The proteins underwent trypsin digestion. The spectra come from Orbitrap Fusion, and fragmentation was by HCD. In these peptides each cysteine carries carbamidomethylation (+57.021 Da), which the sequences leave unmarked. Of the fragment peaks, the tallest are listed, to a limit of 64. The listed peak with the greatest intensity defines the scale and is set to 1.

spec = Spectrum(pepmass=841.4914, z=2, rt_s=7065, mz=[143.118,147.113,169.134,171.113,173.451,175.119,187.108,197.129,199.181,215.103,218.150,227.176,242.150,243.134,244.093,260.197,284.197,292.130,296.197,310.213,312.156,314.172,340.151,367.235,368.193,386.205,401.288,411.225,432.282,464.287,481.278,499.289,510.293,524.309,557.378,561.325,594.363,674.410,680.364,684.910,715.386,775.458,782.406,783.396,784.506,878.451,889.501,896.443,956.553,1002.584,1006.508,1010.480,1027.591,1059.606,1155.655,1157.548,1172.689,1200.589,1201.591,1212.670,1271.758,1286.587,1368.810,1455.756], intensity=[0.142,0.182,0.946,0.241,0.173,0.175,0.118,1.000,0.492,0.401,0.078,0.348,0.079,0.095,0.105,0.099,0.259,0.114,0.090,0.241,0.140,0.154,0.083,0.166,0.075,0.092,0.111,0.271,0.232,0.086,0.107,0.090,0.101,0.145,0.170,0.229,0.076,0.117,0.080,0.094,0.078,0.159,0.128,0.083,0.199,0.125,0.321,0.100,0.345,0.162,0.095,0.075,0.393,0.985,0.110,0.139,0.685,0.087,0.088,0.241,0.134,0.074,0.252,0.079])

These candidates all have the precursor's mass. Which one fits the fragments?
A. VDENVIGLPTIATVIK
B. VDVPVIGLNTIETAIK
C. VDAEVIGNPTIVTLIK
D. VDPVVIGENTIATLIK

VDVPVIGLNTIETAIK, candidate B. b and y ions matched in the spectrum: 3 for A, 17 for B, 3 for C and 10 for D.

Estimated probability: 99%
Labelled peaks:
147.113	y1
187.108	a2
215.103	b2
260.197	y2
284.197	internal IGL
296.197	internal VPV
310.213	internal PVI
312.156	internal DVP
314.172	b3
367.235	internal PVIG
386.205	internal GLNT
411.225	b4
432.282	y4
510.293	b5
561.325	y5
594.363	internal PVIGLN
674.410	y6
684.910	y13 2+
775.458	y7
889.501	y8
1002.584	y9
1059.606	y10
1155.655	y11-NH3
1172.689	y11
1271.758	y12
1368.810	y13
Probable co-eluting peptide: ILLQQAFDEMMGHQYANVQQR (3+), giving y1 175.119, b2 227.176, y6 715.386, y7 878.451, y8 1006.508, y10 1200.589